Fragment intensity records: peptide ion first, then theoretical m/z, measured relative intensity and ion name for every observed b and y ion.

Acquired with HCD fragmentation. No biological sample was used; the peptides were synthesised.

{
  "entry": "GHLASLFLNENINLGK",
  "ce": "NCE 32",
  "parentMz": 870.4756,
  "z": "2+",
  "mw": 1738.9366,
  "mass_to_charge": [147.113, 195.088, 204.134, 308.172, 317.218, 379.209, 420.242, 431.261, 466.241, 579.325, 658.388, 726.393, 787.431, 839.477, 901.474, 953.520, 1014.558, 1161.626, 1196.606, 1274.710, 1309.690, 1361.742, 1432.779],
  "h": [50, 999, 150, 589, 100, 180, 10, 160, 100, 90, 60, 70, 40, 40, 70, 10, 50, 50, 20, 20, 10, 30, 30],
  "assignment": ["y1", "b2", "y2", "b3", "y3", "b4", "b8++", "y4", "b5", "b6", "y6", "b7", "y7", "b8", "y8", "b9", "y9", "y10", "b11", "y11", "b12", "y12", "y13"]
}

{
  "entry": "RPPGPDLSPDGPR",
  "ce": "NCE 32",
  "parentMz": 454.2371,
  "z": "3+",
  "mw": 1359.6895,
  "mass_to_charge": [175.119, 254.161, 271.140, 272.172, 310.661, 314.656, 329.193, 367.203, 408.235, 410.719, 444.220, 541.273, 620.315, 628.305, 733.399, 741.389, 820.431, 856.416],
  "h": [80, 140, 669, 30, 50, 60, 999, 180, 230, 160, 350, 969, 919, 200, 290, 40, 140, 20],
  "assignment": ["y1", "b2", "y5++", "y2", "b6++", "y6++", "y3", "b7++", "b4", "b8++", "y4", "y5", "b6", "y6", "b7", "y7", "b8", "y8"]
}

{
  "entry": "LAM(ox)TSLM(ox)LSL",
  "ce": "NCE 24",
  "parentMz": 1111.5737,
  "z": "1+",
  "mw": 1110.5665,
  "mass_to_charge": [433.212, 479.253, 520.244, 592.337, 633.328, 679.370, 780.363, 893.447, 927.453, 980.479],
  "h": [40, 90, 70, 100, 190, 70, 639, 999, 140, 599],
  "assignment": ["b4", "y4", "b5", "y5", "b6", "y6", "b7", "b8", "y8", "b9"]
}

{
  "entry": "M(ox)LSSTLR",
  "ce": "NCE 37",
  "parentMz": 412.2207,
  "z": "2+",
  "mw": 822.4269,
  "mass_to_charge": [175.119, 261.127, 288.203, 348.159, 389.251, 476.283, 563.315, 676.399],
  "h": [519, 100, 160, 20, 150, 290, 999, 170],
  "assignment": ["y1", "b2", "y2", "b3", "y3", "y4", "y5", "y6"]
}

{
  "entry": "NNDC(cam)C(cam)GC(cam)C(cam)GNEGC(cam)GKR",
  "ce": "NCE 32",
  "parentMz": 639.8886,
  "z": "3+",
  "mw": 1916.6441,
  "mass_to_charge": [175.119, 229.093, 260.637, 289.147, 303.214, 344.120, 353.669, 360.235, 410.690, 439.201, 504.151, 519.216, 520.266, 577.287, 599.232, 627.742, 664.181, 706.330, 707.758, 721.203, 787.773, 820.373, 845.286, 877.394, 881.233, 902.308, 1037.425, 1197.456, 1254.477, 1414.508],
  "h": [300, 240, 20, 90, 40, 180, 20, 180, 30, 140, 60, 300, 120, 639, 280, 999, 20, 310, 859, 30, 689, 200, 569, 490, 20, 80, 400, 100, 220, 70],
  "assignment": ["y1", "b2", "y4++", "y5++", "y2", "b3", "y6++", "y3", "y7++", "y8++", "b4", "y9++", "y4", "y5", "y10++", "y11++", "b5", "y6", "y12++", "b6", "y13++", "y7", "y14++", "y8", "b7", "y15++", "y9", "y10", "y11", "y12"]
}

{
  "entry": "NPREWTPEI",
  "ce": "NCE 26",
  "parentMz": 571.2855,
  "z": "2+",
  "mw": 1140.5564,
  "mass_to_charge": [132.102, 261.145, 358.197, 368.204, 392.690, 441.217, 459.245, 497.247, 505.738, 683.326, 784.374, 1010.469],
  "h": [120, 30, 729, 20, 40, 80, 90, 40, 140, 130, 999, 250],
  "assignment": ["y1", "y2", "y3", "b3", "b6++", "b7++", "y4", "b4", "b8++", "b5", "b6", "b8"]
}

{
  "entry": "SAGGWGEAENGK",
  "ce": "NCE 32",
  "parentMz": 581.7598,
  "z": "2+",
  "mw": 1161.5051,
  "mass_to_charge": [147.113, 159.076, 204.134, 216.098, 273.119, 318.177, 445.704, 447.220, 459.199, 518.257, 647.299, 704.321, 890.400, 947.422, 1004.443],
  "h": [60, 400, 120, 100, 100, 170, 80, 110, 120, 280, 150, 999, 250, 190, 460],
  "assignment": ["y1", "b2", "y2", "b3", "b4", "y3", "y8++", "y4", "b5", "y5", "y6", "y7", "y8", "y9", "y10"]
}

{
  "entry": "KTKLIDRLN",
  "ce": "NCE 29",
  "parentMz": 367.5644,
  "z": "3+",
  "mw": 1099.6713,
  "mass_to_charge": [133.061, 230.150, 236.168, 246.145, 292.710, 315.682, 358.245, 402.246, 436.272, 471.329, 486.795, 517.273, 630.357, 743.441],
  "h": [60, 290, 10, 20, 20, 40, 50, 190, 140, 40, 410, 999, 509, 440],
  "assignment": ["y1", "b2", "b4++", "y2", "b5++", "y5++", "b3", "y3", "y7++", "b4", "y8++", "y4", "y5", "y6"]
}

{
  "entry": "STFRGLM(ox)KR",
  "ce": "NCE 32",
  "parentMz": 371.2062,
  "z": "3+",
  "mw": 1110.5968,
  "mass_to_charge": [175.119, 189.087, 303.214, 388.732, 450.249, 462.266, 512.790, 549.278, 620.355, 662.362],
  "h": [999, 182, 242, 212, 121, 878, 424, 61, 121, 30],
  "assignment": ["y1", "b2", "y2", "y6++", "y3", "y7++", "y8++", "b5", "y5", "b6"]
}

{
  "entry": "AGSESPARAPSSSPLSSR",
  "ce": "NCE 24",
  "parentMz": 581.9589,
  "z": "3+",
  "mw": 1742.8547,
  "mass_to_charge": [129.066, 216.098, 280.164, 323.680, 345.140, 414.204, 432.173, 459.238, 506.246, 549.762, 559.320, 593.278, 608.326, 646.352, 656.852, 700.368, 733.384, 764.889, 808.405, 820.416, 827.401, 836.916, 917.469, 1185.549],
  "h": [53, 70, 88, 18, 53, 18, 88, 53, 53, 53, 140, 35, 18, 53, 999, 789, 18, 175, 140, 35, 18, 88, 35, 18],
  "assignment": ["b2", "b3", "y5++", "y6++", "b4", "b9++", "b5", "y9++", "b11++", "b12++", "y5", "b13++", "y12++", "y6", "y13++", "y14++", "y7", "y15++", "y16++", "y8", "b9", "y17++", "y9", "b13"]
}

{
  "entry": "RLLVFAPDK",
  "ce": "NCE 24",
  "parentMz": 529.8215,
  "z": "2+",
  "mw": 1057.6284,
  "mass_to_charge": [147.113, 262.140, 350.729, 359.193, 383.277, 430.230, 482.345, 577.298, 629.413, 676.366, 700.450, 789.451, 902.535, 912.530],
  "h": [360, 50, 40, 889, 30, 160, 110, 80, 220, 20, 999, 20, 40, 360],
  "assignment": ["y1", "y2", "b6++", "y3", "b3", "y4", "b4", "y5", "b5", "y6", "b6", "y7", "y8", "b8"]
}

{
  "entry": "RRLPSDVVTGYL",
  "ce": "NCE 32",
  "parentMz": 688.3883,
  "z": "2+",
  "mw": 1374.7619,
  "mass_to_charge": [132.102, 295.165, 313.210, 352.187, 363.206, 412.741, 426.294, 453.234, 462.275, 512.799, 541.309, 552.303, 622.841, 651.371, 725.405, 824.474, 923.542, 950.483, 1081.611, 1219.668],
  "h": [30, 160, 40, 30, 999, 140, 50, 90, 210, 160, 320, 20, 330, 80, 310, 20, 50, 40, 60, 10],
  "assignment": ["y1", "y2", "b2", "y3", "b6++", "b7++", "b3", "y4", "b8++", "b9++", "b10++", "y5", "b11++", "y6", "b6", "b7", "b8", "y9", "b10", "y11"]
}

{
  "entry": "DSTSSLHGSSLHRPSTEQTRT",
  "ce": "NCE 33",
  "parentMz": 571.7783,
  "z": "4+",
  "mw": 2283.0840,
  "mass_to_charge": [120.066, 203.066, 304.114, 377.214, 404.874, 460.228, 471.580, 505.273, 519.597, 538.278, 565.284, 602.978, 606.808, 631.989, 634.315, 661.000, 663.350, 683.329, 694.682, 706.866, 723.693, 750.382, 778.892, 847.422, 903.964, 919.448, 947.480],
  "h": [50, 170, 10, 20, 20, 10, 20, 50, 50, 60, 619, 130, 160, 290, 20, 999, 60, 20, 819, 80, 100, 110, 599, 250, 20, 40, 30],
  "assignment": ["y1", "b2", "b3", "y3", "y10+++", "y8++", "y12+++", "y4", "y14+++", "y9++", "y15+++", "y16+++", "y10++", "y17+++", "y5", "y18+++", "y11++", "b13++", "y19+++", "y12++", "y20+++", "y13++", "y14++", "y15++", "y16++", "y8", "y17++"]
}

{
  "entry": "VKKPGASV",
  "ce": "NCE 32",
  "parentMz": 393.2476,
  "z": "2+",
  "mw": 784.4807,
  "mass_to_charge": [118.086, 205.118, 228.171, 276.155, 333.177, 334.708, 343.713, 356.266, 430.230, 558.325, 581.377, 668.409, 686.420],
  "h": [220, 260, 70, 20, 20, 40, 130, 10, 999, 809, 30, 80, 470],
  "assignment": ["y1", "y2", "b2", "y3", "y4", "b7++", "y7++", "b3", "y5", "y6", "b6", "b7", "y7"]
}